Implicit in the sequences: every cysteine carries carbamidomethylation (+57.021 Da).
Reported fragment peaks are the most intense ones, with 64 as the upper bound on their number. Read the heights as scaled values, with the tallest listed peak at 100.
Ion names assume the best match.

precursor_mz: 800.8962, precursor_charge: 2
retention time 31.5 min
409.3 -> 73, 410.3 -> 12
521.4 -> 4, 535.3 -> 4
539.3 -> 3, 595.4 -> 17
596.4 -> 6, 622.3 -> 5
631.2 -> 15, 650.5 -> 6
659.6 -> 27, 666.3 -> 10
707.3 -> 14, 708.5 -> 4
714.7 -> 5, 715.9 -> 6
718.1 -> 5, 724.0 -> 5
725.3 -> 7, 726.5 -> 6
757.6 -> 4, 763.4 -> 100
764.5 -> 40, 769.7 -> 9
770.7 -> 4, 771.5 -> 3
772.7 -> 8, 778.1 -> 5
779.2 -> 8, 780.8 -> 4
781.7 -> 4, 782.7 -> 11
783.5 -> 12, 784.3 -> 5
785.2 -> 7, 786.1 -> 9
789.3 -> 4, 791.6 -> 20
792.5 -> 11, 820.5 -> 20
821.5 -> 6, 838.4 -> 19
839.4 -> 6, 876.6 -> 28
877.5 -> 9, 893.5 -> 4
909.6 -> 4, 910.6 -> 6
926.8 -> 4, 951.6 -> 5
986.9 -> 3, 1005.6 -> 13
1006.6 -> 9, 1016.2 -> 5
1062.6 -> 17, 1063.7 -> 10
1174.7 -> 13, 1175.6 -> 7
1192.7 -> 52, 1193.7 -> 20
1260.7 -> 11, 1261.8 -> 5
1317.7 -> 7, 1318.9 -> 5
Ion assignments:
- y3 +PHR, 409.3
- y4 +W, 595.4
- y5 +A, 666.3
- y6 +P, 763.4
- y7 +L, 876.6
- y8 +E, 1005.6
- y9 +G, 1062.6
- y11 +PT, 1260.7
- y11^2, 631.2
- y12 +G, 1317.7
- y12^2, 659.6
- y13^2 +E, 724.0
- y14^2 +P, 772.7
- b6, 539.3
- b8 +GE, 725.3
- b9 +L, 838.4
- b12 +PAW, 1192.7
- b6-H2O, 521.4
- b8-H2O, 707.3
- y3 M+1, 410.3
- b8-H2O M+1, 708.5
- y6 M+1, 764.5
- b9 M+1, 839.4
- y7 M+1, 877.5
- y9 M+1, 1063.7
- b12 M+1, 1193.7
- y11 M+1, 1261.8
What it could be:
1. GPEGPTGELPAWPHR | firm
Modifications: none; Chemical formula: C72H105N21O21; Mass error: -1.0 ppm; Explained intensity: 68%; Backbone bonds with an ion: 11 of 14; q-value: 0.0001; Protein match: Uncharacterized protein (Tb04.3I12.420, Q583E6); Taxon: Trypanosoma brucei; Order not fixed by the main ion series: P5-T6, P13-R15

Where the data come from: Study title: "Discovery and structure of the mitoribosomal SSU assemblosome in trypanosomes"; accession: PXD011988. Organism of origin: Trypanosoma brucei brucei TREU927. Experimental condition: strain: TREU927; material: affinity-purified mitoribosomal small subunit assembly intermediate. The protease here was trypsin. Measurements were performed with LTQ Orbitrap Elite as the instrument. Fragment tolerance: 0.5 m/z.